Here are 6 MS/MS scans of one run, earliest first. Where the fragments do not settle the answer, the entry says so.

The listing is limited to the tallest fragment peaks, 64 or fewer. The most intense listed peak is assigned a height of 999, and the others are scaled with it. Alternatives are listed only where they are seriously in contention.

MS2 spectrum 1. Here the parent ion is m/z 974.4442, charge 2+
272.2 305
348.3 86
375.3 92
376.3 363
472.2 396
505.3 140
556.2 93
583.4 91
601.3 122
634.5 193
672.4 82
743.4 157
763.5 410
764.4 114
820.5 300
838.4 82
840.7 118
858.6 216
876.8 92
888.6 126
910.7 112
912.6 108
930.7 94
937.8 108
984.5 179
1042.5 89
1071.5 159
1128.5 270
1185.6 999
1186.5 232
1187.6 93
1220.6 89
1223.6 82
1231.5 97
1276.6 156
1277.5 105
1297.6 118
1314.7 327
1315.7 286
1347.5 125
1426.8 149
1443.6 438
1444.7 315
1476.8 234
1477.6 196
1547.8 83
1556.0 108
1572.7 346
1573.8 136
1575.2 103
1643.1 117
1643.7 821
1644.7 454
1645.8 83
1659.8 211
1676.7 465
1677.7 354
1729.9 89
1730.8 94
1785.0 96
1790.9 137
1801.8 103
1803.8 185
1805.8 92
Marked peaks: 272.2 y2, 472.2 y4, 601.3 y5, 672.4 y6, 743.4 y7, 984.5 y10, 1071.5 y11, 1128.5 y12, 1185.6 y13, 1314.7 y14, 1443.6 y15, 1572.7 y16, 376.3 b1, 505.3 b2, 634.5 b3, 763.5 b4, 820.5 b5, 1276.6 b11, 1347.5 b12, 1476.8 b13, 1547.8 b14, 1676.7 b15, 583.4 y5-H2O, 1297.6 y14-NH3, 348.3 a1, 764.4 b4 M+1, 1186.5 y13 M+1, 1277.5 b11 M+1, 1315.7 y14 M+1, 1444.7 y15 M+1, 1477.6 b13 M+1, 1573.8 y16 M+1, 1677.7 b15 M+1
Proposed sequence: (itraq8)-AEEEGGSD(-h2o)GSAAEAEPR (confidence 45%) or (itraq8)-AEEEGGSDGS(-h2o)AAEAEPR (confidence 35%) or (itraq8)-AEEEGGS(-h2o)DGSAAEAEPR (confidence 5%)
Positional isomers that this scan does not fully resolve.
Protein: Eukaryotic translation initiation factor 3 subunit B (Eif3b, Q4G061); Location: 108-124

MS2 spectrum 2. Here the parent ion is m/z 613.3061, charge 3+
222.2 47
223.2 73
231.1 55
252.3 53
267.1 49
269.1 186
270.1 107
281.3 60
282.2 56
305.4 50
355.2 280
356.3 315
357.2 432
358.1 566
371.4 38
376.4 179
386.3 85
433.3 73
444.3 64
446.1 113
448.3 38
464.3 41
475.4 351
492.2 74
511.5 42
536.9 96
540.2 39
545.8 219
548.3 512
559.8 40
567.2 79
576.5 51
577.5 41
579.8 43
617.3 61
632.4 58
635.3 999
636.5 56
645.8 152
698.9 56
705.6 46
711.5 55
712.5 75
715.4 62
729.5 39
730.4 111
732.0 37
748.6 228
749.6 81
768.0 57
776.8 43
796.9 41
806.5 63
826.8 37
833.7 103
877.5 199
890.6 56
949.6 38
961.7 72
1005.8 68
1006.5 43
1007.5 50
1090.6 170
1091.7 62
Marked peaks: 433.3 y3, 548.3 y4, 635.3 y5, 748.6 y6, 877.5 y7, 732.0 y13²⁺, 376.4 b1, 475.4 b2, 576.5 b3, 705.6 b4, 833.7 b5, 890.6 b6, 446.1 b6²⁺, 961.7 b7, 1090.6 b8, 545.8 b8²⁺, 645.8 b10²⁺, 768.0 b12²⁺, 730.4 y6-H2O, 536.9 b8-H2O²⁺, 636.5 y5 M+1, 749.6 y6 M+1, 1091.7 b8 M+1
Proposed sequence: (itraq8)-AVTEQGAELSN(deam)EER (confidence 98%)
Calculated mass: 1836.9008 Da; Matched intensity: 52%; Cleavages seen: 12 of 13; Protein: 14-3-3 protein theta (Ywhaq, P68255); Location: 28-41

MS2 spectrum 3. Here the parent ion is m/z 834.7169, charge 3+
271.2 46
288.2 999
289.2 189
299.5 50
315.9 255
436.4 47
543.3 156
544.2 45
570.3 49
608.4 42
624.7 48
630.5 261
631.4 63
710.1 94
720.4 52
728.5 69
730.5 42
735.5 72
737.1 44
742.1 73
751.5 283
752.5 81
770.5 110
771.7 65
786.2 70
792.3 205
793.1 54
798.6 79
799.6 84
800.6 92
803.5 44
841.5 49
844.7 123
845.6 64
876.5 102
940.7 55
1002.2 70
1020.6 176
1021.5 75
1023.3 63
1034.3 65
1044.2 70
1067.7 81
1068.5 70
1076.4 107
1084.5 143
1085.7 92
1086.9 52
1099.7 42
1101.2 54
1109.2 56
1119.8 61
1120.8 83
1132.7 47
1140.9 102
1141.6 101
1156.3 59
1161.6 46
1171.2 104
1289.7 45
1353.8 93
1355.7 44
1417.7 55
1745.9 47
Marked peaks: 288.2 y2, 630.5 y5, 315.9 y5²⁺, 543.3 y10²⁺, 710.1 y13²⁺, 735.5 b4, 1084.5 b7, 1417.7 b10, 271.2 y2-NH3, 728.5 y6-NH3, 841.5 y7-NH3, 1067.7 y10-H2O, 631.4 y5 M+1, 1068.5 y10-H2O M+1
Proposed sequence: (itraq8)-DAEDAM(diox)DAM(ox)DGAVLDGRELR (confidence 40%)

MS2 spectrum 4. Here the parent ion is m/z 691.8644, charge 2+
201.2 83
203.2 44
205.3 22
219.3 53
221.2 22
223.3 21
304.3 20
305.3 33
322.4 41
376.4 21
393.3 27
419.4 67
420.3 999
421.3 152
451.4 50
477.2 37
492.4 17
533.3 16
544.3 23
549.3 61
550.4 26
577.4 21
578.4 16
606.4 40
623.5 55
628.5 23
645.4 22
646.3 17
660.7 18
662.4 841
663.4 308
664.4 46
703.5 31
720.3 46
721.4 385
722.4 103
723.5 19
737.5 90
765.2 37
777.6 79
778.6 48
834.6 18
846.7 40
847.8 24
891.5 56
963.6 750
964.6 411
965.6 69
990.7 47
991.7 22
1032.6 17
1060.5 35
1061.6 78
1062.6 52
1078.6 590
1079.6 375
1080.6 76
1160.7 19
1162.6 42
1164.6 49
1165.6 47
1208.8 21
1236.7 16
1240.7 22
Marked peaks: 322.4 y2, 393.3 y3, 492.4 y4, 549.3 y5, 662.4 y6, 777.6 y7, 963.6 y9, 420.3 b1, 477.2 b2, 606.4 b3, 721.4 b4, 891.5 b6, 990.7 b7, 1061.6 b8, 1208.8 b9, 304.3 y2-H2O, 305.3 y2-NH3, 376.4 y3-NH3, 645.4 y6-NH3, 703.5 b4-H2O, 421.3 b1 M+1, 550.4 y5 M+1, 663.4 y6 M+1, 722.4 b4 M+1, 778.6 y7 M+1, 964.6 y9 M+1, 991.7 b7 M+1, 1062.6 b8 M+1
Proposed sequence: (itraq8)-N(deam)GEDLGVAFR (confidence 98%)
Calculated mass: 1381.7144 Da; Matched intensity: 68%; Cleavages seen: 9 of 9; Protein: Heterogeneous nuclear ribonucleoprotein U-like protein 2 (Hnrnpul2, A6HZV0); Location: 390-399

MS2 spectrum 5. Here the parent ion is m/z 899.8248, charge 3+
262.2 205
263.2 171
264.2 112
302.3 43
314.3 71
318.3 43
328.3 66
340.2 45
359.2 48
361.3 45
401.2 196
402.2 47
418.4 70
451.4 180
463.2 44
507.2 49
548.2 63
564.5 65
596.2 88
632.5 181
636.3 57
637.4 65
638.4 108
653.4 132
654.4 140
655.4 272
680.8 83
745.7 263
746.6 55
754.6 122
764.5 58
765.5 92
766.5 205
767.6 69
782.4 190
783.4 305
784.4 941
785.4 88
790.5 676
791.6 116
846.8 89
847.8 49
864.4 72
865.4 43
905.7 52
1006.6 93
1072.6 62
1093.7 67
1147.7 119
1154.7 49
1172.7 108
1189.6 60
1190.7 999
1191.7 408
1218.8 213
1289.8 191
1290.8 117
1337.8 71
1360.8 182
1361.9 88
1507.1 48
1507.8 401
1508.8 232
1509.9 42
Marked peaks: 451.4 y1, 564.5 y2, 790.5 y4, 905.7 y5, 1006.6 y6, 1093.7 y7, 1190.7 y8, 596.2 y8²⁺, 1337.8 y9, 418.4 b1, 632.5 b3, 1147.7 b8, 1218.8 b9, 1289.8 b10, 1360.8 b11, 680.8 b11²⁺, 1507.8 b12, 754.6 b12²⁺, 846.8 b14²⁺, 1172.7 y8-H2O, 745.7 b4 or b12-H2O²⁺, 791.6 y4 M+1, 1191.7 y8 M+1, 1290.8 b10 M+1, 1361.9 b11 M+1, 1508.8 b12 M+1
Proposed sequence: (itraq8)-LTILTN(deam)GEAAAM(ox)PSTDPELK(itraq8) (confidence 80%)

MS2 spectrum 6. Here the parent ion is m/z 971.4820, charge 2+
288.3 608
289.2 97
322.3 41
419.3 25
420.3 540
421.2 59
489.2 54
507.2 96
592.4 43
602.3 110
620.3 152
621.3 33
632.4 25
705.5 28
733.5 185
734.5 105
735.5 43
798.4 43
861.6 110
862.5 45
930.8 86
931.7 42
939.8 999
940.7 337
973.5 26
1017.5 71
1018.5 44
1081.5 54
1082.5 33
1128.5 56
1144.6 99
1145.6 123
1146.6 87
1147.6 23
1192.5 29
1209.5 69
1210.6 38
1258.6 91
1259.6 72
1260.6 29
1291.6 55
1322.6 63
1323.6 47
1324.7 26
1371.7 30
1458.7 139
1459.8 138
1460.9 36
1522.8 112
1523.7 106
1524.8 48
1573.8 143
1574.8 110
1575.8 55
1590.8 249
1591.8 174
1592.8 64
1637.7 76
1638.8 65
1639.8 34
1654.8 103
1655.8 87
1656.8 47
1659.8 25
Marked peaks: 288.3 y2, 798.4 y6, 1081.5 y9, 1209.5 y10, 1322.6 y11, 1522.8 y13, 420.3 b1, 507.2 b2, 620.3 b3, 733.5 b4, 861.6 b5, 1144.6 b8, 1291.6 b9, 1654.8 b12, 1192.5 y10-NH3, 489.2 b2-H2O, 602.3 b3-H2O, 1637.7 b12-NH3, 592.4 a3, 705.5 a4, 421.2 b1 M+1, 621.3 b3 M+1, 734.5 b4 M+1, 862.5 b5 M+1, 1082.5 y9 M+1, 1210.6 y10 M+1, 1323.6 y11 M+1, 1523.7 y13 M+1, 1638.8 b12-NH3 M+1, 1655.8 b12 M+1
Proposed sequence: (itraq8)-DSLLQD(-h2o)GEFTM(ox)DLR (confidence 75%) or (itraq8)-DSLLQDGE(-h2o)FTM(ox)DLR (confidence 15%)
Positional isomers that this scan does not fully resolve.
Protein: Profilin-1 (Pfn1, P62963); Location: 76-89

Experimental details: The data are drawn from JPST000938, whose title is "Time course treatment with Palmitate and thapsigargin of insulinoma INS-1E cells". The sample analysed here came from Rattus rattus. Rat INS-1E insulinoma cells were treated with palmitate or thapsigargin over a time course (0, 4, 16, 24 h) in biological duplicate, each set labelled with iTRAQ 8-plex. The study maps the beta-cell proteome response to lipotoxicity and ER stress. The sample: material: INS-1E insulinoma cells; strain: INS-1E. Digest: trypsin. The mass spectrometer used was LTQ Orbitrap Velos, with CID as the fragmentation method. Fragments were measured at unit resolution, so match them within 0.5 m/z.